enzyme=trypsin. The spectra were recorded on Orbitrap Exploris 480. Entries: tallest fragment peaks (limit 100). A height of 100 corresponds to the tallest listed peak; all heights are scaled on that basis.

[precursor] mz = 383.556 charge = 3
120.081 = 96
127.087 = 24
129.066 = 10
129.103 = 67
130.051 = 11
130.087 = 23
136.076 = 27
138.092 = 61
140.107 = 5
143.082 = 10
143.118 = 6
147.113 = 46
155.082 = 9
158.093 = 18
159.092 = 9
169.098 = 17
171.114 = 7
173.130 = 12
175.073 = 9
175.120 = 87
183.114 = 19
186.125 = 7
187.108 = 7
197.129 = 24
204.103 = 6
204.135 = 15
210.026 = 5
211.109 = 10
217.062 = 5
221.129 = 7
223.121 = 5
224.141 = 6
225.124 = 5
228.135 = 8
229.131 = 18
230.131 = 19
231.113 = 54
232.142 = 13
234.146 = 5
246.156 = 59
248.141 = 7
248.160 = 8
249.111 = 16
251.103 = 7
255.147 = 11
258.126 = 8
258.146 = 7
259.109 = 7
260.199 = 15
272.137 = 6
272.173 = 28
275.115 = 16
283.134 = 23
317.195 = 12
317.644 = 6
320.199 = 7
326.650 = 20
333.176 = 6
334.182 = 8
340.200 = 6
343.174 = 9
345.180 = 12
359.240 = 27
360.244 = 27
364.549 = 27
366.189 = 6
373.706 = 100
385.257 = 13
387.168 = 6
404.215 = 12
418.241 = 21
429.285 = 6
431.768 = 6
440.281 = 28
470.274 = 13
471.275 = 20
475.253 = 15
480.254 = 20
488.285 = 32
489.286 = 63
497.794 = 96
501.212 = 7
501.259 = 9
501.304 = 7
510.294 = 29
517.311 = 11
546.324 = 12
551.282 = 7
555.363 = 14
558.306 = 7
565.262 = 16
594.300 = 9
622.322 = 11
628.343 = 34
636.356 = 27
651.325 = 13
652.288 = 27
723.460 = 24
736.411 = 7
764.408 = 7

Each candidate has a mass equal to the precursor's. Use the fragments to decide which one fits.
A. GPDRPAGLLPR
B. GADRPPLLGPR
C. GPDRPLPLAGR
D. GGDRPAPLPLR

Answer: A

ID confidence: very strong
Identified fragments: 373.706 b8-H2O²⁺; 497.794 y9²⁺; 175.120 y1; 489.286 y9-NH3²⁺; 272.173 y2; 440.281 y8²⁺; 364.549 y10³⁺; 127.087 a2; 723.460 y7; 158.093 y1-NH3; 555.363 y5; 651.325 b7; 385.257 y3; 546.324 y10²⁺; 255.147 y2-NH3; 594.300 b6; 155.082 b2; 736.411 a8; 764.408 b8; 431.768 y8-NH3²⁺